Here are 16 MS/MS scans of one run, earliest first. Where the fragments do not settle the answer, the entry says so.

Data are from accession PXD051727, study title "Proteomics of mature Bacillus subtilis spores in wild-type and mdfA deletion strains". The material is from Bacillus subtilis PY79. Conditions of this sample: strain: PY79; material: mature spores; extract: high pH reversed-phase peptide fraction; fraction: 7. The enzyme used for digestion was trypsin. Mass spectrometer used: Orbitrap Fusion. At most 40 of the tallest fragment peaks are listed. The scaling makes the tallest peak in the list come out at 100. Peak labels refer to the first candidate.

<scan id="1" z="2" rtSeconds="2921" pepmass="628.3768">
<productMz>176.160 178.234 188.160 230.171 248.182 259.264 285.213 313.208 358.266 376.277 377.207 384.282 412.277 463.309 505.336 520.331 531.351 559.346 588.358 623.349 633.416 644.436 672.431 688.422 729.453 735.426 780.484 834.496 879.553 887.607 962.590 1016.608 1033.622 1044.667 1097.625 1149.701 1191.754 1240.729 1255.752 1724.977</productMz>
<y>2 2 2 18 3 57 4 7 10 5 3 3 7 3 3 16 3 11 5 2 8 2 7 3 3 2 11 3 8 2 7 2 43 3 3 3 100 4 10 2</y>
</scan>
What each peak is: 376.277 y1 | 463.309 y2 | 520.331 y3 | 633.416 y4 | 780.484 y5 | 879.553 y6 | 377.207 b1 | 623.349 b3 | 358.266 y1-H2O | 412.277 b2-CH4SO | 559.346 b3-CH4SO | 672.431 b4-CH4SO | 729.453 b5-CH4SO | 1255.752 precursor | 230.171 whole tag
Assignment: [TMT6plex]-M[Oxidation]VFIGSK[TMT6plex]
Conf.: good
Modified residues: a TMT 6/10/11-plex tag on the N-terminus, oxidation on M1 and a TMT 6/10/11-plex tag on K7
Calculated mass: 1254.7412 Da
Share of listed intensity explained: 31%
Order not shown by the fragments: none

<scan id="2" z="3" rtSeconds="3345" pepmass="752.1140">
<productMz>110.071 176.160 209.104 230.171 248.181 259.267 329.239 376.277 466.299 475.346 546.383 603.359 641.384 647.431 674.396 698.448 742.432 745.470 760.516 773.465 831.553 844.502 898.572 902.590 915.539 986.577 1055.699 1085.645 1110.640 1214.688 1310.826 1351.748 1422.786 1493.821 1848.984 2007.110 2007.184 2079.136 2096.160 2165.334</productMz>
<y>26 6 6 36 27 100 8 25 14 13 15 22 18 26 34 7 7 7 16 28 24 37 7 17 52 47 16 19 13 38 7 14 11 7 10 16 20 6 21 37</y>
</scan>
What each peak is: 376.277 y1 | 475.346 y2 | 546.383 y3 | 647.431 y4 | 760.516 y5 | 831.553 y6 | 902.590 y7 | 329.239 b1 | 466.299 b2 | 603.359 b3 | 674.396 b4 | 773.465 b5 | 844.502 b6 | 915.539 b7 | 986.577 b8 | 1085.645 b9 | 1214.688 b10 | 1351.748 b11 | 1422.786 b12 | 1493.821 b13 | 745.470 a5 | 209.104 internal-HA | 110.071 imm H | 230.171 whole tag
Assignment: [TMT6plex]-VHHAVAAAVEHAALTAVK[TMT6plex] picked at isotope +1
Conf.: firm
Modified residues: a TMT 6/10/11-plex tag on the N-terminus and a TMT 6/10/11-plex tag on K18
Calculated mass: 2252.3159 Da
Share of listed intensity explained: 63%
Order not shown by the fragments: none

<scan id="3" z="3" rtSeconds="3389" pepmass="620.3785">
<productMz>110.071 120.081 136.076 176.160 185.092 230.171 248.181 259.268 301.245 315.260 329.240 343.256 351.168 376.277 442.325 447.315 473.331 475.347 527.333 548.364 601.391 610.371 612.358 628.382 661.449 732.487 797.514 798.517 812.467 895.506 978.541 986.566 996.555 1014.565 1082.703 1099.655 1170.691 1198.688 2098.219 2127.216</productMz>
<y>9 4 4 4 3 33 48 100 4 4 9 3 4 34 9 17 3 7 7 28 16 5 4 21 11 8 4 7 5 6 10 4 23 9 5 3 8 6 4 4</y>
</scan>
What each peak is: 376.277 y1 | 447.315 y2 | 548.364 y3 | 661.449 y4 | 732.487 y5 | 527.333 b5 | 628.382 b6 | 812.467 b8 | 1014.565 b10 | 1198.688 b12 | 120.081 b2-NH3^2 | 610.371 b6-H2O | 895.506 b9-H2O | 996.555 b10-H2O | 986.566 a10 | 1170.691 a12 | 230.171 whole tag
Assignment: RVSALTPSTTLAITAK[TMT6plex]
Conf.: firm
Modified residues: a TMT 6/10/11-plex tag on K16
Calculated mass: 1858.1091 Da
Share of listed intensity explained: 46%
Order not shown by the fragments: R1-L5, P7-S8

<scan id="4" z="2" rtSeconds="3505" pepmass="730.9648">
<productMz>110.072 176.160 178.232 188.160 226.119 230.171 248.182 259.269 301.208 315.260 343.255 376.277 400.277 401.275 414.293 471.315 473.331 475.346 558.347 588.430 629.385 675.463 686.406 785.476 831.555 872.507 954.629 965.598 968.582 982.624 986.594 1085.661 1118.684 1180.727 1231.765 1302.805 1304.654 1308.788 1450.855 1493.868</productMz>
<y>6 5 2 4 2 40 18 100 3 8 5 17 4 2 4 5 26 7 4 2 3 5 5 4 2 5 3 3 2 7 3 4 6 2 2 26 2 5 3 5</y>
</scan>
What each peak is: 376.277 y1 | 475.346 y2 | 588.430 y3 | 675.463 y4 | 831.555 y6 | 343.255 b1 | 400.277 b2 | 471.315 b3 | 558.347 b4 | 629.385 b5 | 686.406 b6 | 785.476 b7 | 872.507 b8 | 315.260 a1 | 230.171 whole tag
Assignment: [TMT6plex]-IGASAGVSIVK[TMT6plex] picked at isotope +1
Conf.: firm
Modified residues: a TMT 6/10/11-plex tag on the N-terminus and a TMT 6/10/11-plex tag on K11
Calculated mass: 1458.9176 Da
Share of listed intensity explained: 32%
Order not shown by the fragments: none

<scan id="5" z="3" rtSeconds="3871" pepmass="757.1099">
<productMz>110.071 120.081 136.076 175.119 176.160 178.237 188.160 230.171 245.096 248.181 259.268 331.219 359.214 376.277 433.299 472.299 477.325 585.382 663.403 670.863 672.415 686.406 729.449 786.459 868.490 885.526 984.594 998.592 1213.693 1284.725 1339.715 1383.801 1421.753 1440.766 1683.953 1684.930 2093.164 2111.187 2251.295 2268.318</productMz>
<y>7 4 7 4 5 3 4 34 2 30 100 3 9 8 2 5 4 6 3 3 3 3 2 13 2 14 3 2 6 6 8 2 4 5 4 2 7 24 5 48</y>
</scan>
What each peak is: 175.119 y1 | 998.592 y6 | 1213.693 y8 | 1284.725 y9 | 1683.953 y13 | 359.214 b1 | 472.299 b2 | 585.382 b3 | 672.415 b4 | 786.459 b5 | 885.526 b6 | 984.594 b7 | 1383.801 b11 | 331.219 a1 | 2268.318 precursor | 110.071 imm H | 230.171 whole tag
Assignment: [TMT6plex]-EIISNVVASQIESHK[TMT6plex]R picked at isotope +1
Conf.: firm
Modified residues: a TMT 6/10/11-plex tag on the N-terminus and a TMT 6/10/11-plex tag on K15
Calculated mass: 2267.3003 Da
Share of listed intensity explained: 41%
Order not shown by the fragments: S9-Q10, E12-K15

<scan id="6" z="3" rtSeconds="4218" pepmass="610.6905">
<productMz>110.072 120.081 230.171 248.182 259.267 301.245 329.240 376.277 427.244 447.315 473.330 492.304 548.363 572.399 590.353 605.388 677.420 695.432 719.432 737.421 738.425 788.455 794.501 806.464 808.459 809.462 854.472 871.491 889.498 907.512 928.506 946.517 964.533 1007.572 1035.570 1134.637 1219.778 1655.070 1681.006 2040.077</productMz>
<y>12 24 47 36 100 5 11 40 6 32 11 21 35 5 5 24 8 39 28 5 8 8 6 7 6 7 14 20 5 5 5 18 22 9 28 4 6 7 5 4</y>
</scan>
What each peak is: 376.277 y1 | 447.315 y2 | 548.363 y3 | 695.432 y4 | 794.501 y5 | 329.240 b1 | 492.304 b2 | 605.388 b3 | 719.432 b4 | 806.464 b5 | 907.512 b6 | 964.533 b7 | 1035.570 b8 | 1134.637 b9 | 677.420 y4-H2O | 788.455 b5-H2O | 889.498 b6-H2O | 946.517 b7-H2O | 301.245 a1 | 1007.572 a8 | 120.081 imm F | 230.171 whole tag
Assignment: [TMT6plex]-VYLNSTGAVFTAK[TMT6plex] picked at isotope +1
Conf.: firm
Modified residues: a TMT 6/10/11-plex tag on the N-terminus and a TMT 6/10/11-plex tag on K13
Calculated mass: 1828.0500 Da
Share of listed intensity explained: 62%
Order not shown by the fragments: none

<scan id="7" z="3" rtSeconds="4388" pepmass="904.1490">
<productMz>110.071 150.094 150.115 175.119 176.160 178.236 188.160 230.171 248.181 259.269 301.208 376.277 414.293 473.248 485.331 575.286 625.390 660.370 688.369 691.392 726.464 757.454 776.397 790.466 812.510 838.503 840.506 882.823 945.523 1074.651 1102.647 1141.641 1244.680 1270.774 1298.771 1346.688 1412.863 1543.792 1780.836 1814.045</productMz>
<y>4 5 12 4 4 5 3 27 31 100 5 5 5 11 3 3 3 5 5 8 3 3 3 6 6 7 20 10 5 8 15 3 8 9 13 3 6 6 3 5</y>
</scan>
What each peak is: 175.119 y1 | 575.286 b3 | 688.369 b4 | 1102.647 b6 | 1298.771 b8 | 1346.688 y12-CH4SO | 660.370 a4 | 1074.651 a6 | 1270.774 a8 | 230.171 whole tag
Assignment: [TMT6plex]-C[Carbamidomethyl]NALGK[TMT6plex]PVITATQM[Oxidation]LDSMQR picked at isotope +2
Conf.: tentative
Alternative assignments: [TMT6plex]-C[Carbamidomethyl]NALGK[TMT6plex]PVITATQMLDSM[Oxidation]QR picked at isotope +2 - tentative

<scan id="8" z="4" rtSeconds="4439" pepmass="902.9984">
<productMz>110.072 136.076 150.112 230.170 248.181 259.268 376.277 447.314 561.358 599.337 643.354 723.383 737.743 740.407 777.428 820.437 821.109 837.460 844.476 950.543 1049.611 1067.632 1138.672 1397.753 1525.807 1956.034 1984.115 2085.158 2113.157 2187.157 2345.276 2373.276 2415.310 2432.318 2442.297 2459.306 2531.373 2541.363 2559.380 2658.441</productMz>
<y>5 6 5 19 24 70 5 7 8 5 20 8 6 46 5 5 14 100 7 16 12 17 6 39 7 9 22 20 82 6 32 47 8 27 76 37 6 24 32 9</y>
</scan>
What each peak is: 643.354 y6 | 740.407 y7 | 837.460 y8 | 950.543 y9 | 1049.611 y10 | 2541.363 y22 | 1067.632 b5 | 1138.672 b6 | 1397.753 b9 | 1525.807 b10 | 1984.115 b12 | 2113.157 b13 | 2373.276 b15 | 2559.380 b17 | 2658.441 b18 | 723.383 y7-NH3 | 820.437 y8-NH3 | 2442.297 b16-H2O | 2085.158 a13 | 2345.276 a15 | 2531.373 a17 | 136.076 imm Y | 230.170 whole tag
Assignment: [TMT6plex]-GK[TMT6plex]FFEAGSDQTK[TMT6plex]EPYSVVIPPPNVTGR picked at isotope +1
Conf.: good
Modified residues: a TMT 6/10/11-plex tag on the N-terminus, a TMT 6/10/11-plex tag on K2 and a TMT 6/10/11-plex tag on K12
Calculated mass: 3606.9655 Da
Share of listed intensity explained: 72%
Order not shown by the fragments: G1-E5, G7-D9, T11-K12, P14-Y15, S16-V17, P22-R27

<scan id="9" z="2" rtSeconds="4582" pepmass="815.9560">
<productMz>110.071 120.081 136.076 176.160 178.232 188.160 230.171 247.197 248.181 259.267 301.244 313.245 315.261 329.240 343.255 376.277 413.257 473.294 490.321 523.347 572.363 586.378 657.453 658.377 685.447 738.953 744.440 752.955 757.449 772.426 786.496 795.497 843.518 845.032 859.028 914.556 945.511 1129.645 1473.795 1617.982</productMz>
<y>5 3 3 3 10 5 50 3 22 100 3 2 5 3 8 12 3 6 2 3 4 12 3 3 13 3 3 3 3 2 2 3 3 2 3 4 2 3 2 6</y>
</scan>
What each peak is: 376.277 y1 | 523.347 y2 | 757.449 y4 | 343.255 b1 | 658.377 b3 | 772.426 b4 | 315.261 a1 | 120.081 imm F | 136.076 imm Y | 230.171 whole tag
Assignment: [TMT6plex]-LWENTAYFK[TMT6plex] picked at isotope +1
Conf.: good
Modified residues: a TMT 6/10/11-plex tag on the N-terminus and a TMT 6/10/11-plex tag on K9
Calculated mass: 1628.8968 Da
Share of listed intensity explained: 28%
Order not shown by the fragments: W2-E3, A6-Y7

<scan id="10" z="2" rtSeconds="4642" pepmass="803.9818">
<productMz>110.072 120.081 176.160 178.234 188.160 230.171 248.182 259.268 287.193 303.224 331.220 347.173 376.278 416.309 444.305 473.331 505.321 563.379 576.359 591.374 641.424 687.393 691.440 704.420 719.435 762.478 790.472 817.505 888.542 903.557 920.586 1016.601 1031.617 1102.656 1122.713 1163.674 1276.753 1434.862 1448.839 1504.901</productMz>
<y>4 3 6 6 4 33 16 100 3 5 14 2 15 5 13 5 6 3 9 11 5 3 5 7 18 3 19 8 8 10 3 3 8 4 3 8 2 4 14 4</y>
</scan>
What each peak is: 376.278 y1 | 505.321 y2 | 576.359 y3 | 704.420 y4 | 817.505 y5 | 888.542 y6 | 1016.601 y7 | 1163.674 y8 | 1276.753 y9 | 331.220 b1 | 444.305 b2 | 591.374 b3 | 719.435 b4 | 790.472 b5 | 903.557 b6 | 1031.617 b7 | 1102.656 b8 | 687.393 y4-NH3 | 303.224 a1 | 416.309 a2 | 563.379 a3 | 691.440 a4 | 762.478 a5 | 347.173 internal-FQA | 120.081 imm F | 230.171 whole tag
Assignment: [TMT6plex]-TLFQALQAEK[TMT6plex]
Conf.: firm
Modified residues: a TMT 6/10/11-plex tag on the N-terminus and a TMT 6/10/11-plex tag on K10
Calculated mass: 1605.9496 Da
Share of listed intensity explained: 56%
Order not shown by the fragments: none

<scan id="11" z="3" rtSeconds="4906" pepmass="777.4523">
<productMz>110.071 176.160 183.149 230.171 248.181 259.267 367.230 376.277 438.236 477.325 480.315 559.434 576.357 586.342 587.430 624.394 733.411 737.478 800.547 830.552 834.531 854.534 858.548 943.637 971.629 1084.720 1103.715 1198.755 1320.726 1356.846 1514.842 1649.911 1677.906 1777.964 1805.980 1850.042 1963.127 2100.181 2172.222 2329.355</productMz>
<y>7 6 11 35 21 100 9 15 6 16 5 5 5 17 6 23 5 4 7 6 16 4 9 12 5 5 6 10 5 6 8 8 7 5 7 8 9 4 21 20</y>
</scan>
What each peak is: 376.277 y1 | 477.325 y2 | 800.547 y5 | 1103.715 y7 | 1850.042 y14 | 1963.127 y15 | 367.230 b1 | 480.315 b2 | 2329.355 precursor | 110.071 imm H | 230.171 whole tag
Assignment: [TMT6plex]-HLFGQLEGDRFPLLTK[TMT6plex] picked at isotope +1
Conf.: good
Modified residues: a TMT 6/10/11-plex tag on the N-terminus and a TMT 6/10/11-plex tag on K16
Calculated mass: 2328.3360 Da
Share of listed intensity explained: 28%
Order not shown by the fragments: F3-D9, R10-F11, P12-L14

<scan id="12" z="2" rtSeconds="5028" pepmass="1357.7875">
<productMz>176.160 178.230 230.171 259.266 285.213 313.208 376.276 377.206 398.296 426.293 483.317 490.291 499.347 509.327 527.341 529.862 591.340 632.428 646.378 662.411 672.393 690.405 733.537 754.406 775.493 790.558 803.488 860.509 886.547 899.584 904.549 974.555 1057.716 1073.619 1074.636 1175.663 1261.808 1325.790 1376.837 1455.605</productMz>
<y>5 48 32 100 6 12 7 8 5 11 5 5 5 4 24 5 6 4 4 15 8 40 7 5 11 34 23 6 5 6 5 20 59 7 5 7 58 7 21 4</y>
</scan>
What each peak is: 376.276 y1 | 733.537 y2 | 790.558 y3 | 1057.716 y6 | 1261.808 y8 | 1376.837 y9 | 377.206 b1 | 490.291 b2 | 591.340 b3 | 754.406 b4 | 426.293 b2-CH4SO | 527.341 b3-CH4SO | 690.405 b4-CH4SO | 803.488 b5-CH4SO | 860.509 b6-CH4SO | 974.555 b7-CH4SO | 1073.619 b8-CH4SO | 230.171 whole tag
Assignment: [TMT6plex]-M[Oxidation]LTYIGNVTVN[Deamidated]GFPGIGK[TMT6plex]K[TMT6plex] picked at isotope +1
Conf.: good
Modified residues: a TMT 6/10/11-plex tag on the N-terminus, oxidation on M1, deamidation on N11, a TMT 6/10/11-plex tag on K18 and a TMT 6/10/11-plex tag on K19
Calculated mass: 2712.5493 Da
Share of listed intensity explained: 57%
Order not shown by the fragments: I5-V10, G12-F13, P14-I16

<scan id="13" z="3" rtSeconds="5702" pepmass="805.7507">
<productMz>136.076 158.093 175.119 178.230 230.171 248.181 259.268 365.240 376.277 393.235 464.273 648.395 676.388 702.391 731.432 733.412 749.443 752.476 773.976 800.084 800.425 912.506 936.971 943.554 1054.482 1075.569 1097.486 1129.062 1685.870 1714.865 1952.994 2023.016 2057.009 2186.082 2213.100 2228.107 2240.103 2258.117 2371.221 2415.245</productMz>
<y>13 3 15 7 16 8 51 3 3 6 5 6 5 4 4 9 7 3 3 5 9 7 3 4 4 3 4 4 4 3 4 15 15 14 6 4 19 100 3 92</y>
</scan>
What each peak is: 175.119 y1 | 702.391 y7 | 2023.016 y19 | 393.235 b1 | 464.273 b2 | 648.395 b4 | 749.443 b5 | 912.506 b6 | 1075.569 b7 | 2057.009 b17 | 158.093 y1-NH3 | 1097.486 y11-NH3 | 731.432 b5-H2O | 365.240 a1 | 800.084 precursor-NH3^3 | 2415.245 precursor | 136.076 imm Y | 230.171 whole tag | 800.425 precursor-NH3^3 isotope
Assignment: [TMT6plex]-YALATYYLLSSSEASANLAR plus a sodium ion in place of a proton (+21.982 Da), site not determined
Conf.: tentative

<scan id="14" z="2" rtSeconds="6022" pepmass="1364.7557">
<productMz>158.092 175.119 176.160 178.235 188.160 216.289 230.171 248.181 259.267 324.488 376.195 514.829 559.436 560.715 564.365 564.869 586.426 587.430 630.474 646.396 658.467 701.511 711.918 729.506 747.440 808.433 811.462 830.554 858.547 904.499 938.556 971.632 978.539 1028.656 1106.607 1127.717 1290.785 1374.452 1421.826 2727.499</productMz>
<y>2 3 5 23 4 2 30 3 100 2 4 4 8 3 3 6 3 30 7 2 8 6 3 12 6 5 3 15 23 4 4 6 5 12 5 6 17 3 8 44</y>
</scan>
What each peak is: 175.119 y1 | 376.195 y4 | 808.433 y8 | 978.539 y10 | 1106.607 y11 | 587.430 b1 | 658.467 b2 | 729.506 b3 | 858.547 b4 | 971.632 b5 | 1028.656 b6 | 1127.717 b7 | 1290.785 b8 | 1421.826 b9 | 811.462 b11^2 | 158.092 y1-NH3 | 904.499 y9-NH3 | 559.436 a1 | 630.474 a2 | 701.511 a3 | 830.554 a4 | 2727.499 precursor | 230.171 whole tag
Assignment: [TMT6plex]-K[TMT6plex]AAELGVYMAEQGIGLVYGGSR picked at isotope +1
Conf.: firm
Modified residues: a TMT 6/10/11-plex tag on the N-terminus and a TMT 6/10/11-plex tag on K1
Calculated mass: 2726.4831 Da
Share of listed intensity explained: 60%
Order not shown by the fragments: A10-E11, G13-I14, G15-Y18, G19-S21

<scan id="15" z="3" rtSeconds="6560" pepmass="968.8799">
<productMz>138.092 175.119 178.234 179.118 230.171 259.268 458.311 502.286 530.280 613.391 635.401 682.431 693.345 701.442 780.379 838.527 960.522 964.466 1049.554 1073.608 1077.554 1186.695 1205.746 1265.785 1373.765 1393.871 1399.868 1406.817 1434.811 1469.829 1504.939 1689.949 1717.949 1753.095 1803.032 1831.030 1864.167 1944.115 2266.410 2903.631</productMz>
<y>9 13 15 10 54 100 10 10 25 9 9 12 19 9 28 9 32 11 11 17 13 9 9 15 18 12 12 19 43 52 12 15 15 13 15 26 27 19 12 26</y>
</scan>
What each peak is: 175.119 y1 | 458.311 y4 | 960.522 y8 | 1073.608 y9 | 1186.695 y10 | 1469.829 y12 | 530.280 b3 | 693.345 b4 | 780.379 b5 | 964.466 b7 | 1077.554 b8 | 1434.811 b9 | 1717.949 b11 | 1831.030 b12 | 1944.115 b13 | 502.286 a3 | 1049.554 a8 | 1406.817 a9 | 1689.949 a11 | 1803.032 a12 | 2903.631 precursor | 230.171 whole tag
Assignment: [TMT6plex]-GNEYSPSIK[TMT6plex]PWILPEFEALVR picked at isotope +1
Conf.: firm
Modified residues: a TMT 6/10/11-plex tag on the N-terminus and a TMT 6/10/11-plex tag on K9
Calculated mass: 2902.5999 Da
Share of listed intensity explained: 61%
Order not shown by the fragments: G1-E3, P6-S7, P10-W11, P14-E17, A18-V20

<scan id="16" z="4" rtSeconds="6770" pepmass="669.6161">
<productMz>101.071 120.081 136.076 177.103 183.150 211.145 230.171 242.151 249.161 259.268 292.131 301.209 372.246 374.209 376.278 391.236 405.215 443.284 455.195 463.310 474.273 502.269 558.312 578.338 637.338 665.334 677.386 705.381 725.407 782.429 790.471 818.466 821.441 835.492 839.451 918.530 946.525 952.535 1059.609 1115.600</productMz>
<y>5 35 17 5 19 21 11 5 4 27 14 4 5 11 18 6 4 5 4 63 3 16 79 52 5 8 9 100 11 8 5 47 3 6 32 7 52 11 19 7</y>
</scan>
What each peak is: 376.278 y1 | 463.310 y2 | 578.338 y3 | 725.407 y4 | 782.429 y5 | 839.451 y6 | 952.535 y7 | 1115.600 y8 | 301.209 b1 | 372.246 b2 | 443.284 b3 | 558.312 b4 | 705.381 b5 | 818.466 b6 | 946.525 b7 | 1059.609 b8 | 821.441 y6-H2O | 677.386 a5 | 790.471 a6 | 918.530 a7 | 183.150 internal-IP-CO | 211.145 internal-IP | 242.151 internal-LQ | 292.131 internal-YQ | 374.209 internal-PLY | 405.215 internal-LYQ | 455.195 internal-YQY | 502.269 internal-PLYQ | 665.334 internal-PLYQY | 101.071 imm Q | 120.081 imm F | 136.076 imm Y | 230.171 whole tag
Assignment: [TMT6plex]-AAADFLQIPLYQYLGGFN[Deamidated]SK[TMT6plex]
Conf.: firm
Modified residues: a TMT 6/10/11-plex tag on the N-terminus, deamidation on N18 and a TMT 6/10/11-plex tag on K20
Calculated mass: 2674.4412 Da
Share of listed intensity explained: 93%
Order not shown by the fragments: P9-Q12